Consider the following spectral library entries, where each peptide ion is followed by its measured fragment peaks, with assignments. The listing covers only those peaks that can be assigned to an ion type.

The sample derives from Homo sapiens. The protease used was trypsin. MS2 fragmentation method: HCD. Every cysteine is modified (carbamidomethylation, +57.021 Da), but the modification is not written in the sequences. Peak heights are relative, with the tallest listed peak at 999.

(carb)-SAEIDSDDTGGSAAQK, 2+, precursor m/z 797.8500
331.125		999 b3
184.072		617 b2-H2O
202.082		542 b2
1151.478		533 y12
201.087		336 int(AE)
1036.457		277 y11
834.391		237 y9
358.160		207 int(EID)
1264.557		201 y13
618.316		177 y7
215.139		169 int(EI-CO)
243.134		152 int(EI)
159.076		140 int(TG)
147.113		88 y1
102.055		82 immonium E
346.209		82 y3
1133.470		82 y12-H2O
444.207		71 b4
719.369		69 y8
949.417		69 y10
561.299		62 y6
229.118		62 int(ID)
130.086		58 y1-NH3
258.145		57 y2-NH3
Conf.: 99%